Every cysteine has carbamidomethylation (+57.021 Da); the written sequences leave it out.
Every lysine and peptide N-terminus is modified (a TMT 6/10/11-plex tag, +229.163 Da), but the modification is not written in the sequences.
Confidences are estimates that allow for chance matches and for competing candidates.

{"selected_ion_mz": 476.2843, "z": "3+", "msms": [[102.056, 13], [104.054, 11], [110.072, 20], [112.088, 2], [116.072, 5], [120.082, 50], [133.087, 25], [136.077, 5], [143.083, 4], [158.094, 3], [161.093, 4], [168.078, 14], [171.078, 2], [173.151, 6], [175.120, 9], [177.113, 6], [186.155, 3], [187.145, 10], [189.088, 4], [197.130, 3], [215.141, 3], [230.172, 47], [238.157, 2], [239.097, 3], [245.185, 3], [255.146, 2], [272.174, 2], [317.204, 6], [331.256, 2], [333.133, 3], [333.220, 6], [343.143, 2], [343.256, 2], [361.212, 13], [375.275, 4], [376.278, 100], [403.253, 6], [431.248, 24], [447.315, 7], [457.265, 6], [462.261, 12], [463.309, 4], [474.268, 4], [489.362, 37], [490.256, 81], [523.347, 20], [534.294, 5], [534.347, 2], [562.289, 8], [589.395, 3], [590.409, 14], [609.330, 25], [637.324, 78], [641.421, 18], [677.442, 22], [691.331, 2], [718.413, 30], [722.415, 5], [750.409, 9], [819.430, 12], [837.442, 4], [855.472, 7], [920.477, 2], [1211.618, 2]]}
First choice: MEFISTIK
Reliability: possible
Other possibilities: MEFLSTIK (possible)
Measured neutral mass: 1425.831 Da
Peak labels (first sequence): [(102.06, "imm E"), (104.05, "imm M"), (120.08, "imm F"), (161.09, "internal ST-CO"), (171.08, "internal ST-H2O"), (187.15, "internal TI-CO"), (189.09, "internal ST"), (197.13, "internal TI-H2O"), (215.14, "internal TI"), (230.17, "intact tag"), (245.19, "y2 2+"), (333.22, "a1"), (361.21, "b1"), (376.28, "y1"), (462.26, "a2"), (489.36, "y2"), (490.26, "b2"), (590.41, "y3"), (609.33, "a3"), (637.32, "b3"), (677.44, "y4"), (722.42, "a4"), (750.41, "b4"), (819.43, "b5-H2O"), (837.44, "b5"), (920.48, "b6-H2O")]

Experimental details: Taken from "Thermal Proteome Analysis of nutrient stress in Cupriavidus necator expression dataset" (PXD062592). Derived from Cupriavidus necator H16. Conditions of this sample: strain: H16; material: cells. Digestion of the proteins employed trypsin. Run on Q Exactive. Note that fragments of known charge are reported as if singly charged.